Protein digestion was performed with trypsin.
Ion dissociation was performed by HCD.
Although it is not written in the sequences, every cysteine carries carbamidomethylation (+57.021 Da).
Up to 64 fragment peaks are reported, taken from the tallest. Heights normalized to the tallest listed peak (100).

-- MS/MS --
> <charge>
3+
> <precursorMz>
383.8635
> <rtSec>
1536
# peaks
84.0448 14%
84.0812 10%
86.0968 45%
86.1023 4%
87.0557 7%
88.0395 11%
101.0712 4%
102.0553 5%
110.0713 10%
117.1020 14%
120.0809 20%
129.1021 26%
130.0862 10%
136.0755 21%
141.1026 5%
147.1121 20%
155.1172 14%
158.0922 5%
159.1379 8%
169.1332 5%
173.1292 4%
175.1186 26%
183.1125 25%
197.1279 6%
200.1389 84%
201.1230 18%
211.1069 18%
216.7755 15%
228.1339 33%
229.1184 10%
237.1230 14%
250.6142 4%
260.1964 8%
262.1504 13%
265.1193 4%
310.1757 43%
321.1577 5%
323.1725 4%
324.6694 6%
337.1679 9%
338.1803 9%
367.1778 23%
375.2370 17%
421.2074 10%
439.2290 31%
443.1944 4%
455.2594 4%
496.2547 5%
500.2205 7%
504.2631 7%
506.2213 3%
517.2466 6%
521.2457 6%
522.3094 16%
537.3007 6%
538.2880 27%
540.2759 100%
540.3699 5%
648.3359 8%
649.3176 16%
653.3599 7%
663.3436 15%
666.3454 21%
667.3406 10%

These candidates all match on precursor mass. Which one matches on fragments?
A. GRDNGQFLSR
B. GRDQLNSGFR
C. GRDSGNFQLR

A
Matched b and y ions per candidate: 6 for A, 1 for B and 1 for C.

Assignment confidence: very high
Identified fragments:
y1	175.1186
y2	262.1504
y3	375.2370
b4	443.1944
b5	500.2205
b5(2+)	250.6142
y1-NH3	158.0922
imm Q-NH3	84.0448
imm L/I	86.0968
imm N	87.0557
imm D	88.0395
imm Q	101.0712
imm F	120.0809